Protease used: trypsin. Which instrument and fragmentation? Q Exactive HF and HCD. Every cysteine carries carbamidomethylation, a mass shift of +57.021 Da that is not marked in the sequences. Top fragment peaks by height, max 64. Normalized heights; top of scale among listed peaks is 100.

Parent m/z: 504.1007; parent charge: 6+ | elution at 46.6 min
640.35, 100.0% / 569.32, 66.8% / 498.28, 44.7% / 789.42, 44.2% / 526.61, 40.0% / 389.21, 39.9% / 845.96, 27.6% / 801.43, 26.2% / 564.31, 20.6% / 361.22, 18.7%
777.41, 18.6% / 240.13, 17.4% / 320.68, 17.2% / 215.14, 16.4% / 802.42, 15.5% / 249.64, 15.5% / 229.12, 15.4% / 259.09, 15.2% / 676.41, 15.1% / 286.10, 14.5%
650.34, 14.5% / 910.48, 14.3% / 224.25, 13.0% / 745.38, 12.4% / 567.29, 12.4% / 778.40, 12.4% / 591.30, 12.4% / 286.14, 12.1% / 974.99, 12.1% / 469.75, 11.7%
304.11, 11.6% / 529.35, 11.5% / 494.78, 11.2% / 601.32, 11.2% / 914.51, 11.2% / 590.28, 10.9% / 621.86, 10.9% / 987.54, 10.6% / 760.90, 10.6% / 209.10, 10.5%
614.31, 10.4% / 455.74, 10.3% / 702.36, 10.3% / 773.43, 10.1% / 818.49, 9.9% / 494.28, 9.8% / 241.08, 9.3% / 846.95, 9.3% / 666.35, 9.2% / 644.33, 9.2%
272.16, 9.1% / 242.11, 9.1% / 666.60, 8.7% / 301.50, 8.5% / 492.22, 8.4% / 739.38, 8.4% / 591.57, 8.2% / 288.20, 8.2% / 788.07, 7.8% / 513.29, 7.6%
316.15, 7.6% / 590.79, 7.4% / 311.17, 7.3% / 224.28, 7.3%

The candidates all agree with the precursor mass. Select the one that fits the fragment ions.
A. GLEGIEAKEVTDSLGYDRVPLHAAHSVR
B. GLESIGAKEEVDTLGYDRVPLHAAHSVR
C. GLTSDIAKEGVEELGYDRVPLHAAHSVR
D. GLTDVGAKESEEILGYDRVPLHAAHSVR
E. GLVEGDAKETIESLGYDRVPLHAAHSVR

Answer C: GLTSDIAKEGVEELGYDRVPLHAAHSVR. The b and y ions that match come to 16 for A, 16 for B, 22 for C, 18 for D and 16 for E.

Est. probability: 0.99
Explained peaks:
ion	m/z
internal HA	209.10
internal LT	215.14
internal DI	229.12
internal EE-H2O	241.08
y(4)^2+	249.64
internal EE	259.09
b(3)	272.16
internal TSD-H2O	286.10
internal EGV	286.14
internal TSD	304.11
internal SDI	316.15
y(6)^2+	320.68
y(3)	361.22
y(7)^2+	389.21
y(9)^2+	494.28
y(9)^2+ M+1	494.78
y(4)	498.28
y(14)^3+	526.61
y(15)^3+	564.31
y(5)	569.32
y(11)^2+	621.86
y(6)	640.35
y(17)^3+	650.34
y(20)^3+	745.38
y(13)^2+	760.90
y(7)	777.41
y(21)^3+	788.07
y(14)^2+	789.42
y(15)^2+	845.96
y(16)^2+	910.48
y(17)^2+	974.99
y(9)	987.54